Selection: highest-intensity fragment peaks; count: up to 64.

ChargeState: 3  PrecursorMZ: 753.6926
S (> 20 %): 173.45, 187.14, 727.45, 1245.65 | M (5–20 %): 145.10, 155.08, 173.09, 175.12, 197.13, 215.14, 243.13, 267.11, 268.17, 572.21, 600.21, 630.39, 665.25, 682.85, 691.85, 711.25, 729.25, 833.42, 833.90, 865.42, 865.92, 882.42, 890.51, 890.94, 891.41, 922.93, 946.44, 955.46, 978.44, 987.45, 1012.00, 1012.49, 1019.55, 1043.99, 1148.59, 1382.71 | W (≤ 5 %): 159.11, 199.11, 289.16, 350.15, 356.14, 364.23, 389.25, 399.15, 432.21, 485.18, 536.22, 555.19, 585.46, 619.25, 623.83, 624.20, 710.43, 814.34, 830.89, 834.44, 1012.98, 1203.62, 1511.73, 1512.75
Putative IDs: {"ATLEDAM[+15.9949]EHPEEYPQLTIR": "99%"}
PTMs: oxidation on M7
Mass error: +1.5 ppm
Matched intensity: 63%
Bonds covered: 13 of 18
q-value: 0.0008
From protein: Formate acetyltransferase (plfB, Q189V5)
Residues: 696-714
Peak identities: 145.10 [a2+], 155.08 [b2-H2O+], 173.09 [b2+], 175.12 [y1+], 187.14 [TL-CO internal], 197.13 [TL-H2O internal], 215.14 [TL internal], 243.13 [LE internal], 267.11 [EH internal], 268.17 [b3-H2O+], 356.14 [PEE internal], 364.23 [y6++], 389.25 [y3+], 485.18 [AM[+15.9949]EH internal], 630.39 [y5+], 682.85 [y11-H2O++], 691.85 [y11++], 727.45 [y6+], 865.42 [y14++], 865.92 [y14++ M+1], 890.51 [y7+], 922.93 [y15++], 978.44 [y16-H2O++], 987.45 [y16++], 1019.55 [y8+], 1043.99 [y17++], 1148.59 [y9+], 1245.65 [y10+], 1382.71 [y11+]

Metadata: The sample was obtained from Clostridioides difficile 630. Recorded for this sample: strain: 630; material: cell lysate; extract: RNA-bait pull-down eluate (streptavidin beads). Enzyme used for proteolysis: trypsin. Instrument: Orbitrap Fusion; fragmentation: HCD.